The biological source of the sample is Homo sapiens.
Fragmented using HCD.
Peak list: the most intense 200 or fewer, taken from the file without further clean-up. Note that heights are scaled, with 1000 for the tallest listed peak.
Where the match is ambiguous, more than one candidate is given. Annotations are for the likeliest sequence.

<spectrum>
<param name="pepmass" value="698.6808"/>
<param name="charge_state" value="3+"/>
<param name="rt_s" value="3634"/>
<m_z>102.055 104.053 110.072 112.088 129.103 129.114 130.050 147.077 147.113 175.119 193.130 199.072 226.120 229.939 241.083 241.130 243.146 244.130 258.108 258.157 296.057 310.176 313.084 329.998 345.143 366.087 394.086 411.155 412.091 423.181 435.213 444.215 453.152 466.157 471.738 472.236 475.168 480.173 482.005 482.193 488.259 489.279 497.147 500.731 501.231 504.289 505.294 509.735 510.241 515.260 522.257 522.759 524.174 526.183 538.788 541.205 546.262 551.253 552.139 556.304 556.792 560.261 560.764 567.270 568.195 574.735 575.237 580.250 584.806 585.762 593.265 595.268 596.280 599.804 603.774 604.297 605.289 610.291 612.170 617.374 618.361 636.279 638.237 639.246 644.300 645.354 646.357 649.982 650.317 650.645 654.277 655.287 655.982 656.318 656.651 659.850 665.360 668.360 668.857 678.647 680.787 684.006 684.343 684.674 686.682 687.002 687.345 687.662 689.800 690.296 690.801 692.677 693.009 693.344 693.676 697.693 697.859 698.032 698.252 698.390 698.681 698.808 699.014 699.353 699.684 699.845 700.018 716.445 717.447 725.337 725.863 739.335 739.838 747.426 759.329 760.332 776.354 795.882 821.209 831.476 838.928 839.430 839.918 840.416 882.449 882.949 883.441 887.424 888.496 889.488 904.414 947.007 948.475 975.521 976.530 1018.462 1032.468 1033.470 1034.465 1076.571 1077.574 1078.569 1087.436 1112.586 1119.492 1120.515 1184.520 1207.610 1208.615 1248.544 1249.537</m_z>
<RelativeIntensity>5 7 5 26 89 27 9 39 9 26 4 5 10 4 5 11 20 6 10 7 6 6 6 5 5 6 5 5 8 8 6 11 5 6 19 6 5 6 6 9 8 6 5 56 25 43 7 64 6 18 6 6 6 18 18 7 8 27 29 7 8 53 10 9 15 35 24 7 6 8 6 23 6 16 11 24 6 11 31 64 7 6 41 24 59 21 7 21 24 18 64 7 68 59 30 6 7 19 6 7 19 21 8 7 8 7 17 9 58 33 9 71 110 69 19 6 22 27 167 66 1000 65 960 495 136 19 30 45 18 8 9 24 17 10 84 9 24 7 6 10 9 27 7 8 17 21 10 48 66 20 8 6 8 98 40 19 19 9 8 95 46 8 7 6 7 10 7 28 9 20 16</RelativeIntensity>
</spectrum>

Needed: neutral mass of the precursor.
Neutral mass: 2093.021 Da; formula: (m/z − 1.00728) × 3.

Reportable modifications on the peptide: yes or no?
Modifications to report: none.

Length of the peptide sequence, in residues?
Peptide length = 19 residues.

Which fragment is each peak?
y1 +K 147.113, y4 +SNR 504.289, y5 +L 617.374, y6 +V 716.445, y7 +D 831.476, y8 +G 888.496, y9 +S 975.521, y9^2 488.259, y10 +T 1076.571, y10^2 538.788, y11 +M 1207.610, y12^2 +K 668.360, y13^2 +D 725.863, b2 +TR 258.157, b4 +EG 444.215, b5 +A 515.260, b6 +E 644.300, b7 +D 759.329, b8 +K 887.424, b9 +M 1018.462, b9^2 509.735, b10 +T 1119.492, b10^2 560.261, b11^2 +S 603.774, b13^2 +GD 689.800, b14^2 +V 739.335, b15^2 +L 795.882, y1-H2O 129.103, y12-NH3^2 659.850, b2-NH3 241.130, b8-H2O^2 435.213, b9-H2O^2 500.731, b10-H2O^2 551.253, b11-NH3^2 595.268, b13-H2O^2 680.787, prec-H2O^3 692.677, prec-NH3^3 693.009, prec^3 698.681, int DK 244.130, int EGA 258.108, imm E 102.055, imm M 104.053, imm R-NH3 112.088, imm R 129.114, b9-H2O^2 13C 501.231, y4 13C 505.294, b9^2 13C 510.241, b10^2 13C 560.764, y12^2 13C 668.857, b13^2 13C 690.296, b13^2 13C2 690.801, prec-NH3^3 13C 693.344, prec-NH3^3 13C2 693.676, prec^3 13C 699.014, prec^3 13C2 699.353, prec^3 13C3 699.684, y6 13C 717.447, b14^2 13C 739.838, b7 13C 760.332, y9 13C 976.530, y10 13C 1077.574, y10 13C2 1078.569, y11 13C 1208.615

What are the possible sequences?
TREGAEDKMTSGDVLSNRK (near certain)